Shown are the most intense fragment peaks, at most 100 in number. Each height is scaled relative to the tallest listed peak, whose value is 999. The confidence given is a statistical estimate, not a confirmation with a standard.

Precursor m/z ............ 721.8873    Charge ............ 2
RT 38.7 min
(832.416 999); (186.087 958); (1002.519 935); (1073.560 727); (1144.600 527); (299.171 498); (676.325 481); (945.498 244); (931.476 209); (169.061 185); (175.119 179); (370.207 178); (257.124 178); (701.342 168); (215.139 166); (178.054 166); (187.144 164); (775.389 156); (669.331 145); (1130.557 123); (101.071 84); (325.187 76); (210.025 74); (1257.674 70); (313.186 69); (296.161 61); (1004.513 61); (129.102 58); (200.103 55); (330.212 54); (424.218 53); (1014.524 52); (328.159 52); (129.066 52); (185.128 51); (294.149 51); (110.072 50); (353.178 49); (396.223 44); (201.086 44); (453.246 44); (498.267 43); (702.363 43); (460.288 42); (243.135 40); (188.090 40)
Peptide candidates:
* GQLAAGLGVGEESVR - 0.99
Modifications: none | Formula: C60H103N19O22 | Mass error: +5.2 ppm | Intensity explained: 75% | Backbone bonds with an ion: 9 of 14 | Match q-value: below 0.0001 | Protein's organism: Amycolatopsis mediterranei | Observed mass: 1441.760 Da | Residues whose order the peaks leave open: G1-Q2, G10-V14
Interpreted peaks:
Q immonium: 101.071
int(AG): 129.066
b2-NH3: 169.061
y1: 175.119
int(LA): 185.128
b2: 186.087
int(AAG): 200.103
b3: 299.171
int(QLA): 313.186
b4-NH3: 353.178
b4: 370.207
b5-NH3: 424.218
b6: 498.267
y6: 676.325
y7: 775.389
y8: 832.416
y9: 945.498
y10: 1002.519
y11: 1073.560
y12: 1144.600
y13: 1257.674

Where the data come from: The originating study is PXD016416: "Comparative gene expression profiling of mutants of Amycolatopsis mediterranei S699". Sampled organism(s): Amycolatopsis mediterranei S699. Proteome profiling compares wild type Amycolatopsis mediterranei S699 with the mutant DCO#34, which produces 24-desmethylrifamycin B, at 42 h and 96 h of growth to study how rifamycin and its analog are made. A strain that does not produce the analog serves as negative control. Sample conditions: material: cells. Cleavage enzyme: trypsin. Instrument: Q Exactive.